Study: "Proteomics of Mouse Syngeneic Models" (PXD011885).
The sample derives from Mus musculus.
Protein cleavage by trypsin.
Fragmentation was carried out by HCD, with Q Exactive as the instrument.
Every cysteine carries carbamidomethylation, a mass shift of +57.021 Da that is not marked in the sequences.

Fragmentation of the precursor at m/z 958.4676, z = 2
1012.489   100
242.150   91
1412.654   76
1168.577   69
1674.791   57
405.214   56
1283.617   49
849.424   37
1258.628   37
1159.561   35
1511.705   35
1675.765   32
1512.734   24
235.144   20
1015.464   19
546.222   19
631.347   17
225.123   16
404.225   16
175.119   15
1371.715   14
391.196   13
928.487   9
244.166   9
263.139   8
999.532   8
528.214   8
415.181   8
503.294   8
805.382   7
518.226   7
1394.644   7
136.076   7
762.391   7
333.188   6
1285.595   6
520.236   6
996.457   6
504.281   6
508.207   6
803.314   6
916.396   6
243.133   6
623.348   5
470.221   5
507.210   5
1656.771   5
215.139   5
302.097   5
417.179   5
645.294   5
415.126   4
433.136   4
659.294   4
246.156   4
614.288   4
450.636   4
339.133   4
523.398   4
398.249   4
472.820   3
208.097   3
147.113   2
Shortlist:
1. LQYVEDGVYSMQVASAR | 0.99
Mods: none
Calculated mass: 1914.9146 Da
Mass error: +3.2 ppm
Share of listed intensity explained: 69%
Bond coverage: 15 of 16
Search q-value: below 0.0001
Protein: Cytoskeleton-associated protein 4 (Ckap4, Q8BMK4)
Position in protein: 393-409
Species: Mus musculus
Order not fixed by the main ion series: L1-Q2
Fragment annotation:
m/z 1012.489: y9
m/z 242.150: b2
m/z 1412.654: y13
m/z 1168.577: y11
m/z 1674.791: y15
m/z 405.214: b3
m/z 1283.617: y12
m/z 849.424: y8
m/z 1511.705: y14
m/z 235.144: int. YV-CO
m/z 631.347: y6
m/z 225.123: b2-NH3
m/z 404.225: y4
m/z 175.119: y1
m/z 391.196: int. QYV
m/z 263.139: int. YV
m/z 503.294: y5
m/z 805.382: b7
m/z 1394.644: y13-H2O
m/z 136.076: immonium Y
m/z 762.391: y7
m/z 333.188: y3
m/z 1285.595: b11
m/z 504.281: b4
m/z 507.210: int. YVED
m/z 1656.771: y15-H2O
m/z 302.097: int. EDG
m/z 246.156: y2